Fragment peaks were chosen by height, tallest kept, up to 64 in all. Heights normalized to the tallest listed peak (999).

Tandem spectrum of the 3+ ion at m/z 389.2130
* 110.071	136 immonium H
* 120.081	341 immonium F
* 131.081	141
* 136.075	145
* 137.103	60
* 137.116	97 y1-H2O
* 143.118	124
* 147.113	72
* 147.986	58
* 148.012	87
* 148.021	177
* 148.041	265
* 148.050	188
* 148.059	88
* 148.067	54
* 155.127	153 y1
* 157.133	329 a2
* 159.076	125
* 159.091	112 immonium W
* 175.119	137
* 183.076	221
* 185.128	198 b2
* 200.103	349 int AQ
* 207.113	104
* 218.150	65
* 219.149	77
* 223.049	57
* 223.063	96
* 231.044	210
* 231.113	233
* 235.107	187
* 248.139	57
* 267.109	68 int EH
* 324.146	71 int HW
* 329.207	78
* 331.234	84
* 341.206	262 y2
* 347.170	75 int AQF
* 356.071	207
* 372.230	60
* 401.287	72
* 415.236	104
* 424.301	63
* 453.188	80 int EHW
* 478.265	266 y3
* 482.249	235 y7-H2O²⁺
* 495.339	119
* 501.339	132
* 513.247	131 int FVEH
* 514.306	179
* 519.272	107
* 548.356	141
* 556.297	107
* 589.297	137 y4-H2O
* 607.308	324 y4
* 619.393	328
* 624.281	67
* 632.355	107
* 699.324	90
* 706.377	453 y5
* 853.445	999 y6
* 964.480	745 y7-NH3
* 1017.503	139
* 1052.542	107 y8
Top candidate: LAQFVEHWK[Label:13C(6)15N(2)] (0.99)
Mods: a heavy SILAC label on K9
Elemental formula: C50[13C]6H80N12[15N]2O13
Monoisotopic mass: 1164.6171 Da
Share of listed intensity explained: 52%
Bond coverage: 8 of 8
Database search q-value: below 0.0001
Protein match: Spectrin alpha chain, non-erythrocytic 1 (SPTAN1, Q13813)
Location: 1845-1853

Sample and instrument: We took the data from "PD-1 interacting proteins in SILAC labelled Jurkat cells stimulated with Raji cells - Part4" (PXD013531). The origin of the sample is Homo sapiens. Experimental condition: strain: Jurkat T cells with heavy-labelled Raji B cells; material: PD-1-OST affinity-purified complexes from cell lysate; extract: Strep-Tactin affinity purification. Protease used: trypsin. Run on Orbitrap Fusion Lumos. Note that fragments of known charge are reported as if singly charged.